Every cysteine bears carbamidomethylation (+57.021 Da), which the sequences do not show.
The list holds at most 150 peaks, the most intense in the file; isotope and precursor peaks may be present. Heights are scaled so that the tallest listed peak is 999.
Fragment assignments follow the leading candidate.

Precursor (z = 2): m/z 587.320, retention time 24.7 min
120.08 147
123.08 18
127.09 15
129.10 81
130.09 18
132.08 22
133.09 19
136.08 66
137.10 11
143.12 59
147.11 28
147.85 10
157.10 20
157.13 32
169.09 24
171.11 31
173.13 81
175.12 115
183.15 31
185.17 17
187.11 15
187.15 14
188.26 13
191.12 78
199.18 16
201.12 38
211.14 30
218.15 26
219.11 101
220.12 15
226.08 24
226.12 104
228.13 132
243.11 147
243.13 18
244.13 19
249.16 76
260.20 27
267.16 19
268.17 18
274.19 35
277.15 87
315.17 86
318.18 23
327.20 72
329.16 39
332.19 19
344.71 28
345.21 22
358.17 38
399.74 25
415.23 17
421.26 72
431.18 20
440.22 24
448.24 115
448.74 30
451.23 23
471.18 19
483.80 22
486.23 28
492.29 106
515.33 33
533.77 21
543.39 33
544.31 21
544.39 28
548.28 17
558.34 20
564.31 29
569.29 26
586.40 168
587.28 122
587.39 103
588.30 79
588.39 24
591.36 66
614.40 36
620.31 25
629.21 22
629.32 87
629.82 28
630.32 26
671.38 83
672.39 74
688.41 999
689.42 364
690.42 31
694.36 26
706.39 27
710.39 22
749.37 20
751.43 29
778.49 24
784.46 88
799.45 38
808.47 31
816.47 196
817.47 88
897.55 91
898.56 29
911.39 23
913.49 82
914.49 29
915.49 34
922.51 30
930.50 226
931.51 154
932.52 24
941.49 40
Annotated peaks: 120.08: imm. F, 143.12: int(VA-CO), 171.11: int(VA), 175.12: y1, 191.12: int(AF-CO), 219.11: int(AF), 220.12: int(AF) isotope, 226.12: b2-H2O, 228.13: int(IN), 243.11: int(NQ), 244.13: b2, 268.17: int(PVA), 274.19: y2, 318.18: int(VAF), 344.71: y6(2+), 345.21: y6(2+) isotope, 358.17: b3, 415.23: int(PVAF), 421.26: y3, 486.23: b4, 492.29: y4, 591.36: y5, 671.38: y6-NH3, 688.41: y6, 689.42: y6 isotope, 690.42: y6 2nd isotope, 799.45: y7-NH3, 816.47: y7, 817.47: y7 isotope, 913.49: y8-NH3, 914.49: y8-NH3 isotope, 915.49: y8-NH3 2nd isotope, 930.50: y8, 931.51: y8 isotope, 932.52: y8 2nd isotope
Peptide: (+43.01)-SINQPVAFVR
Confidence: 0.99
Formula: C52H84N16O15 | Bond coverage: 8 of 9 | Protein: SRA stem-loop-interacting RNA-binding protein, mitochondrial (SLIRP, Q9GZT3) | Residues: 15-24 | Measured neutral mass: 1172.625 Da | Order taken from the database: S1-I2

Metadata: Source organism: Homo sapiens. Proteins were subjected to digestion with trypsin. Fragmentation | HCD.